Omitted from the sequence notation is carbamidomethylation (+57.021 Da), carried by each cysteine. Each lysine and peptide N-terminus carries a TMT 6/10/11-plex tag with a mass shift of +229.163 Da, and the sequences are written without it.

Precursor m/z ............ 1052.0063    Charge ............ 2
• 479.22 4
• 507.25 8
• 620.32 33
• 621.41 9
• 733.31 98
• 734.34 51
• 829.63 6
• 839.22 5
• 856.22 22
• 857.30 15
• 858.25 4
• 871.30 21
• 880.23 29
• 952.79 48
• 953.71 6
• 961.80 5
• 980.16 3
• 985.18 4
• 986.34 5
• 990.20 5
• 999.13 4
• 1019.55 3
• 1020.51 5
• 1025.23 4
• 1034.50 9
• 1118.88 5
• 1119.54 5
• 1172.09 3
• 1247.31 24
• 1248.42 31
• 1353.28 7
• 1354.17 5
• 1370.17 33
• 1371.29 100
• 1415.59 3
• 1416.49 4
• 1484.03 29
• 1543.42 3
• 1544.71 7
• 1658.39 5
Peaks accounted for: y7 at 856.22, y8 at 985.18, y11 at 1370.17, b3 at 507.25, b4 at 620.32, b5 at 733.31, b9 at 1247.31, b11 at 1415.59, y7-NH3 at 839.22, a3 at 479.22, b4 isotope at 621.41, b5 isotope at 734.34, y7 isotope at 857.30
Proposed peptide: GGYILPCQEPAQNTYY, firm
Modifications: only the fixed ones; Calculated monoisotopic mass: 2101.9982 Da; Bond coverage: 6 of 15; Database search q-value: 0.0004; Source protein: Sucrase-isomaltase, intestinal (Sis, F8VQM5); Observed mass: 2101.998 Da; Order taken from the database: G1-Y3, P6-Q8, P10-A11, Q12-Y16

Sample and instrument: Origin (species): Mus musculus. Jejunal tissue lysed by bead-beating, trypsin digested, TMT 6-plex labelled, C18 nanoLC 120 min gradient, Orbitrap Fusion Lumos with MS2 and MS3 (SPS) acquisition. Sample conditions: material: jejunal tissue. The protease here was trypsin. Acquired on Orbitrap Fusion Lumos with CID. Fragment masses are of low resolution, good to about 0.5 m/z.